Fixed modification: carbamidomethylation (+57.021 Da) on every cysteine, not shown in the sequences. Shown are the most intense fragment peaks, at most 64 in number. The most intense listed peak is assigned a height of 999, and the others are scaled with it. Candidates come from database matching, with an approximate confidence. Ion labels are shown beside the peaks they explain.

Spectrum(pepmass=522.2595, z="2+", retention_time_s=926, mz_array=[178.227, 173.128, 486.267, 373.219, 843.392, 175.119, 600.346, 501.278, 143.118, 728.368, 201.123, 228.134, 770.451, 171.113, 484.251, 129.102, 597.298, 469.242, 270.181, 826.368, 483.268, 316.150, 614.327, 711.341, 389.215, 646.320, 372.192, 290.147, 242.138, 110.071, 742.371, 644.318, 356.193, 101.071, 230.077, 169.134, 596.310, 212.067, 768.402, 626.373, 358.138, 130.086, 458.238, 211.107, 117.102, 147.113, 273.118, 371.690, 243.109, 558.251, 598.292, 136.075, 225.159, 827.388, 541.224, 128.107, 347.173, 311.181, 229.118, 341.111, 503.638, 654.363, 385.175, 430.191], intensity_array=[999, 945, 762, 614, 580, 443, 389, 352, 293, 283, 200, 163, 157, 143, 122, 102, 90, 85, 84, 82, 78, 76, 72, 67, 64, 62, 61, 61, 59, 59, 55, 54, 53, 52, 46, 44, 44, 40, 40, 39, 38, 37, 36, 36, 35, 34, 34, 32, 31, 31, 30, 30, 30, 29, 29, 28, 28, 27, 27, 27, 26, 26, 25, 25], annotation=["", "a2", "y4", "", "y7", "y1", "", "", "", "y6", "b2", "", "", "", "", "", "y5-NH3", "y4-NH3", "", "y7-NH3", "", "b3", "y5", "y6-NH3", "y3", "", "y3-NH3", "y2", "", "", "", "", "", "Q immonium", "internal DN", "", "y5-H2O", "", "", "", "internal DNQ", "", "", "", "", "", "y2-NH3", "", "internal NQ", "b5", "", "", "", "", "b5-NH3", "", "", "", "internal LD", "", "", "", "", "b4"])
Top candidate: SLDNQPVDR
Est. probability: 0.99
Close rivals: none close
Modified residues: none
Chemical formula: C42H70N14O17
Precursor mass error: +0.1 ppm
Cleavages seen: 7 of 8
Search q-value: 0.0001
Measured neutral mass: 1042.504 Da
Order not fixed by the main ion series: S1-L2

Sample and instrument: Organism: Arabidopsis thaliana. For digestion, trypsin was used. The fragmentation method was HCD.